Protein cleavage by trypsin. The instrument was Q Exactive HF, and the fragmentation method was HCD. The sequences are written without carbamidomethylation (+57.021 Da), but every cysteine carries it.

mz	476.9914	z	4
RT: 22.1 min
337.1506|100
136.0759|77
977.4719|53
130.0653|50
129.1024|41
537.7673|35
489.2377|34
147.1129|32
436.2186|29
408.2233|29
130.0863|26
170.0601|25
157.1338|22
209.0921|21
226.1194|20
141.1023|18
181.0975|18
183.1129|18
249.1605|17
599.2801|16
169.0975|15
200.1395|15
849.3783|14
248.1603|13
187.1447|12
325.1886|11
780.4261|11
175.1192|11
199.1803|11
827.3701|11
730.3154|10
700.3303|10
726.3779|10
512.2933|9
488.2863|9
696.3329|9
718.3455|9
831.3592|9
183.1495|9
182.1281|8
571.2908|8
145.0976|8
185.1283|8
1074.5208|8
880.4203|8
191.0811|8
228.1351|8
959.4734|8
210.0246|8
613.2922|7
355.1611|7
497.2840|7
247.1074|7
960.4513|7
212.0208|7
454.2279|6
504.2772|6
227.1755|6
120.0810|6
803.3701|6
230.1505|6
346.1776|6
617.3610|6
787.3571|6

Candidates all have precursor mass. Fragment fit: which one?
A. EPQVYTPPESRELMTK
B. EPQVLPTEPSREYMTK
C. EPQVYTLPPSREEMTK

EPQVYTLPPSREEMTK, candidate C. Count of matched b and y ions: 6 for A, 5 for B and 10 for C.

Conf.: confident, 99%
Labelled peaks: {"y1-H2O": 129.10, "y1-NH3": 130.09, "Imm-Y": 136.08, "y1": 147.11, "y3-H2O^2+": 181.10, "int(QV-CO)": 200.14, "b2-H2O": 209.09, "int(PQ)": 226.12, "int(QV)": 228.14, "y2-H2O": 230.15, "y2": 248.16, "int(PQV)": 325.19, "b3-H2O": 337.15, "b3": 355.16, "b4-H2O": 436.22, "b4": 454.23, "y8^2+": 489.24, "y9^2+": 537.77, "b5-H2O": 599.28, "int(PPSREE)": 696.33, "b6-H2O": 700.33, "b6": 718.35, "int(PSREEM)": 730.32, "y7": 880.42, "y8-H2O": 959.47, "y8-NH3": 960.45, "y8": 977.47, "y9": 1074.52}